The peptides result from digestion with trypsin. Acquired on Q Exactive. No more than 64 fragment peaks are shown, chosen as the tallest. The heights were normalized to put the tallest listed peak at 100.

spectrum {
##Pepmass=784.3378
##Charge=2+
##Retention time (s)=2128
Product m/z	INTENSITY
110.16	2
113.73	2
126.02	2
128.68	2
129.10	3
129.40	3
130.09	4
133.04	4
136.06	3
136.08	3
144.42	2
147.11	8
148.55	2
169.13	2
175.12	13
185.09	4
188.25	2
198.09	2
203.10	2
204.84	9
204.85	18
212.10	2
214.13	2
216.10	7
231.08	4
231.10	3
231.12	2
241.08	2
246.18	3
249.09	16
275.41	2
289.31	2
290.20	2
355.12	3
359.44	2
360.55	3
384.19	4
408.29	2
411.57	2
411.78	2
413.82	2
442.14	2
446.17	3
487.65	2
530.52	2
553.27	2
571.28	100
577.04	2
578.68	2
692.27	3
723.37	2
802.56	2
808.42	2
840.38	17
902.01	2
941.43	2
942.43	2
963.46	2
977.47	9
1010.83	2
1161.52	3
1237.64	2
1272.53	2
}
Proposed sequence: M[+15.9949]TTGGYTPGDPPSDR
Probability correct: 0.90
Modifications: oxidation on M1
Precursor error: -0.6 ppm
Matched intensity: 55%
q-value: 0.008
Neutral mass: 1566.661 Da
Marked peaks: 571.28 y5, 840.38 y8, 249.09 b2, 175.12 y1, 216.10 internal TGG, 231.08 b2-H2O, 185.09 b2-CH4SO, 136.08 imm(Y), 446.17 b5-H2O, 1161.52 y11, 198.09 internal TGG-H2O, 942.43 y9 isotope, 941.43 y9, 203.10 internal TT, 553.27 y5-H2O